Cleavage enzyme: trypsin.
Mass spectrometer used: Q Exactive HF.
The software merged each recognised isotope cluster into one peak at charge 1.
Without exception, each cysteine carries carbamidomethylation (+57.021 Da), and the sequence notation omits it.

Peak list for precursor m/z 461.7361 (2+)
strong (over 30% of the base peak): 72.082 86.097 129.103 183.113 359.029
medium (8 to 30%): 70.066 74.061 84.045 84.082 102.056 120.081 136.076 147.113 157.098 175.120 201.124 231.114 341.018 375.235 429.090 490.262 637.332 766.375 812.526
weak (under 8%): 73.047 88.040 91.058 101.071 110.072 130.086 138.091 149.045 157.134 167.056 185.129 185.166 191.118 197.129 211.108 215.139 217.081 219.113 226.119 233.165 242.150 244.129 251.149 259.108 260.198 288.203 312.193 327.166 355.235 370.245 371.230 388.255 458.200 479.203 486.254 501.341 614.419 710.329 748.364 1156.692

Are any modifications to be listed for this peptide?
No, nothing to report.

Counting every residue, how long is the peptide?
Number of residues: 8.

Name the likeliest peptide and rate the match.
GVEFDSLR
Match confidence: confident, 99%

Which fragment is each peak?
72.082  immonium V
84.045  immonium E-H2O
86.097  immonium L/I
88.040  immonium D
102.056  immonium E
120.081  immonium F
129.103  a2
157.098  b2
175.120  y1
183.113  internal-SL-H2O
201.124  internal-SL
288.203  y2
375.235  y3
490.262  y4
637.332  y5
766.375  y6

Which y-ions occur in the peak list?
y1, y2, y3, y4, y5 and y6.